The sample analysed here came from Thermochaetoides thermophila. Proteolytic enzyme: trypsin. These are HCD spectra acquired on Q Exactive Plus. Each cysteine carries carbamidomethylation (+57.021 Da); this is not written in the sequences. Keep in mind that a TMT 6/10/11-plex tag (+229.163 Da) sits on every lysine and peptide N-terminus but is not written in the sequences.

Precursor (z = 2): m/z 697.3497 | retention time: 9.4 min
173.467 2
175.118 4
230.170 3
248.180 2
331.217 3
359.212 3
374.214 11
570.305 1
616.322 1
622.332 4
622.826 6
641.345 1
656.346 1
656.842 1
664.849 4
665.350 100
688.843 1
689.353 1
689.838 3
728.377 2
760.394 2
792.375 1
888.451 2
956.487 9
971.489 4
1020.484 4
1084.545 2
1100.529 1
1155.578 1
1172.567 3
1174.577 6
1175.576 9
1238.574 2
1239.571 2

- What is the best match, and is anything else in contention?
  EM[Oxidation]QASLDQAR - high, 99%

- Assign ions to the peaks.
  665.350 precursor-CH4SO^2; 374.214 y3; 956.487 b7-CH4SO; 1020.484 b7; 971.489 y9-CH4SO; 175.118 y1; 331.217 a1; 359.212 b1; 230.170 intact tag; 760.394 y7; 888.451 y8; 1084.545 b8-CH4SO; 728.377 b5-CH4SO; 641.345 b4-CH4SO; 689.353 y6; 792.375 b5; 570.305 b3-CH4SO; 1155.578 b9-CH4SO